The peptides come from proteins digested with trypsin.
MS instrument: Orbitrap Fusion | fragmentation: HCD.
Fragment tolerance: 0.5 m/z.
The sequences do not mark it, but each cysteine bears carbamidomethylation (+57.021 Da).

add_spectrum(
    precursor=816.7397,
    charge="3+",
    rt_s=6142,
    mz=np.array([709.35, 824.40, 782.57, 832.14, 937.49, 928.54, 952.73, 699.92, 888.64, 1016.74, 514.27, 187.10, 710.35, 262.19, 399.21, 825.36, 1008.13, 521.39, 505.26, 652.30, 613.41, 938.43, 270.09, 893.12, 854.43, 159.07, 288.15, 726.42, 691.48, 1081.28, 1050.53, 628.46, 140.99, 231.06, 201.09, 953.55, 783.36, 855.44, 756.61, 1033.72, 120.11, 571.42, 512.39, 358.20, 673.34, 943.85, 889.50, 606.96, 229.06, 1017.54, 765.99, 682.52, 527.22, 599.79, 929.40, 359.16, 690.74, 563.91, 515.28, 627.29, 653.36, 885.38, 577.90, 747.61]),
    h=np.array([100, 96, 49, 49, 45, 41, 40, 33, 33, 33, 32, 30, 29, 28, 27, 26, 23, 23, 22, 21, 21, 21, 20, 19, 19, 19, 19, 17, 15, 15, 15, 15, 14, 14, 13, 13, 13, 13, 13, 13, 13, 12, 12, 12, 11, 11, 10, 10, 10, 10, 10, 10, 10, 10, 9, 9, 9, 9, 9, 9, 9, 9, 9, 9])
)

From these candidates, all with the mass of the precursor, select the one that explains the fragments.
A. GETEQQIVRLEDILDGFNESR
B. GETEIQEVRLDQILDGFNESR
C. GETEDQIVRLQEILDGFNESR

The peptide is GETEQQIVRLEDILDGFNESR (A).

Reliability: secure
Fragment annotation: y2 at 262.19, y4 at 505.26, y5 at 652.30, y6 at 709.35, y7 at 824.40, y8 at 937.49, y9 at 1050.53, y13(2+) at 782.57, y14(2+) at 832.14, y15(2+) at 888.64, y16(2+) at 952.73, y17(2+) at 1016.74, y18(2+) at 1081.28, b2 at 187.10, b3 at 288.15, b6 at 673.34, b8 at 885.38, b9(2+) at 521.39, b10(2+) at 577.90, b12(2+) at 699.92, b13(2+) at 756.61, b3-18 at 270.09, b4-18 at 399.21, b5-18 at 527.22, a2 at 159.07, imm. F at 120.11, y5 13C at 653.36, y6 13C at 710.35, y7 13C at 825.36, y8 13C at 938.43